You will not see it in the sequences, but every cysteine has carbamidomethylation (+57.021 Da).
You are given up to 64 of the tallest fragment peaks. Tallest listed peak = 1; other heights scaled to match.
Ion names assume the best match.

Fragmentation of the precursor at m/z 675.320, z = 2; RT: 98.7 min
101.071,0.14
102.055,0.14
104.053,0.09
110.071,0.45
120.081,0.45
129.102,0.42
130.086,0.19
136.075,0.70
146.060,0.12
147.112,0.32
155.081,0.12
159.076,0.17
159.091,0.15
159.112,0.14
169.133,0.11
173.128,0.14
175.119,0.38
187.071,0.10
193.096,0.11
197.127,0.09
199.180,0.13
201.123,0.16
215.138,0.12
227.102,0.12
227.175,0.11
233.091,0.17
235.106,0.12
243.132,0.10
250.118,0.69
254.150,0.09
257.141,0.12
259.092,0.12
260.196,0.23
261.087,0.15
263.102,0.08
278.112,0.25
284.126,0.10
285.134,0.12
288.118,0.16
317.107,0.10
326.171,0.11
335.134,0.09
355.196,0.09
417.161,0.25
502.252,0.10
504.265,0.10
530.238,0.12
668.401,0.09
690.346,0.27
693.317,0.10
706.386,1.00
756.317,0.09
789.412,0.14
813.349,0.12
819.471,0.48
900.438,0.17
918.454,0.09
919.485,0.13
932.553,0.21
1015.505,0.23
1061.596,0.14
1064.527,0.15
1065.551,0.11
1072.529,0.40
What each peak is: 147.11 -> y1 | 260.20 -> y2 | 504.27 -> y4 | 690.35 -> y5 | 789.41 -> y6 | 918.45 -> y7 | 1015.51 -> y8 | 1072.53 -> y9 | 278.11 -> b2 | 335.13 -> b3 | 129.10 -> y1-18 | 130.09 -> y1-17 | 900.44 -> y7-18 | 261.09 -> b2-17 | 250.12 -> a2 | 284.13 -> internal GPE | 326.17 -> internal PEV | 756.32 -> internal PEVWED | 102.06 -> immonium E | 136.08 -> immonium Y | 159.09 -> immonium W
Plausible peptides:
  NYGPEVWEDIK: very high
Modified residues: none
Molecular formula: C62H88N14O20
Calculated monoisotopic mass: 1348.6299 Da
Share of listed intensity explained: 40%
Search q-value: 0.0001
Taxon: Mus musculus
Precursor neutral mass: 1348.625 Da
Likely also present: TGEEILPAYLSR (2+, m/z 674.86): 159.08 -> b2 | 175.12 -> y1 | 288.12 -> b3 | 417.16 -> b4 | 706.39 -> y6 | 819.47 -> y7 | 932.55 -> y8 | 1061.60 -> y9

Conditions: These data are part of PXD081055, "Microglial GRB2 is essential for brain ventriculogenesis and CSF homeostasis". Taxon: Mus musculus. Conditions of this sample: material: whole brain; genotype: microglia-specific Grb2 knockout (Cx3cr1-Cre Grb2 fl/fl); health: hydrocephalus. Peptides were generated by digestion with trypsin. MS/MS on Q Exactive Plus, fragmentation by HCD.